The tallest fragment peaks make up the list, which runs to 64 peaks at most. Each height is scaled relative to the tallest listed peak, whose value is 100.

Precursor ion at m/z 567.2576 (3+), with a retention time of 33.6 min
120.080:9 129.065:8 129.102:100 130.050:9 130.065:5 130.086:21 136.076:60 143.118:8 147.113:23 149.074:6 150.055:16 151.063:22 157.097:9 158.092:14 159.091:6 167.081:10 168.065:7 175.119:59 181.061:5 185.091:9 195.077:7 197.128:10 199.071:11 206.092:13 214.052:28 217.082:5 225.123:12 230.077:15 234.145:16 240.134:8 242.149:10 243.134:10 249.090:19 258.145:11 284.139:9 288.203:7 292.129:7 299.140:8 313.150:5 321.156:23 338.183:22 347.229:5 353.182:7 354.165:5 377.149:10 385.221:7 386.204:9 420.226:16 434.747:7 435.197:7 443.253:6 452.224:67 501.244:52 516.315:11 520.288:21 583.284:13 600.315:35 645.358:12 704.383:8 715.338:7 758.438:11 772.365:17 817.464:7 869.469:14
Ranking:
1. KGYAYESEGDVYYR (0.99)
Theoretical neutral mass: 1698.7526 Da
Error: -0.9 ppm
Share of listed intensity explained: 32%
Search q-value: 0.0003
Source protein: Cysteine--tRNA ligase (cysS, A0A0B6AD75)
Position in protein: 132-145
Protein's organism: Priestia megaterium
Measured neutral mass: 1698.751 Da
Order not shown by the fragments: K1-A4, E6-E8
Fragment matches:
ion	m/z
Imm-Y	136.076
y1-17	158.092
y1	175.119
GYA internal	292.129
y2-17	321.156
y2	338.183
b4	420.226
y3	501.244
b5	583.284
y4	600.315
y5	715.338
y6	772.365
Looks chimeric with: TM(ox)QIELQQK (2+), giving y1 147.113, b2 249.090, b3 377.149, y4 516.315, y5 645.358, y6 758.438

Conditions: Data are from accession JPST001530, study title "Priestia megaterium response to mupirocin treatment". Sampled organism(s): Priestia megaterium NBRC 15308 = ATCC 14581. Sample details: strain: NBRC 15308 (ATCC 14581). Enzyme: trypsin. Mass spectrometer: Q Exactive.